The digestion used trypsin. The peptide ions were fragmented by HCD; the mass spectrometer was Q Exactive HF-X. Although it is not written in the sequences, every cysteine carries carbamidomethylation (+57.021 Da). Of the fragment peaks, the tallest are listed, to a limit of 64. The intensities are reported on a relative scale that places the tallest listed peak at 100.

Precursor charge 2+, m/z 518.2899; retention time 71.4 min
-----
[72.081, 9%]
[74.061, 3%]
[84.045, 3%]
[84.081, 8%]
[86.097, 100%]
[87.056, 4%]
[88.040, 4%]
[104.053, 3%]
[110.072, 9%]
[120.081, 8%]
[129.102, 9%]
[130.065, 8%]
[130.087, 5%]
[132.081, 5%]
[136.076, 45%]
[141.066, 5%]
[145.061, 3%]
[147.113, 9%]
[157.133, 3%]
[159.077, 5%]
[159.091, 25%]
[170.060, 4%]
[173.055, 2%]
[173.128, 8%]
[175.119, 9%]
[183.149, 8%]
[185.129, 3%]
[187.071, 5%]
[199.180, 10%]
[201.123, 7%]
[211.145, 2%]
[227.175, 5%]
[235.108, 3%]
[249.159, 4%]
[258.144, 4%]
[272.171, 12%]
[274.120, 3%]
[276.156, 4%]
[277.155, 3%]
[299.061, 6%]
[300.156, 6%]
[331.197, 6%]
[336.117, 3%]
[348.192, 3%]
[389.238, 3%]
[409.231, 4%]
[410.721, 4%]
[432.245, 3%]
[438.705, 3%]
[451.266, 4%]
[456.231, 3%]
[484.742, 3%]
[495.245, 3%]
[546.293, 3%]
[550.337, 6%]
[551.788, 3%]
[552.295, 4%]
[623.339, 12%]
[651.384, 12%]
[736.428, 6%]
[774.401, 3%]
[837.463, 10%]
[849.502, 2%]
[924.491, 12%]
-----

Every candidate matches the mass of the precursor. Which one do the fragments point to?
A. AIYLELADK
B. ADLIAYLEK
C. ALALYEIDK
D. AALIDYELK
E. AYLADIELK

Answer: B, ADLIAYLEK. Match counts for b and y ions: 3 for A, 9 for B, 2 for C, 3 for D and 4 for E.

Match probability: 99%
Peak labels: immonium E-H2O 84.045; immonium K-NH3 84.081; immonium L/I 86.097; immonium D 88.040; y1-H2O 129.102; y1-NH3 130.087; immonium Y 136.076; y1 147.113; int. IA-CO 157.133; a2 159.077; int. IA 185.129; b2 187.071; int. LI-CO 199.180; int. LI 227.175; int. AY 235.108; int. YL-CO 249.159; y2-H2O 258.144; y2 276.156; int. YL 277.155; b3 300.156; int. IAY 348.192; y3 389.238; y4 552.295; y5 623.339; y6 736.428; y7 849.502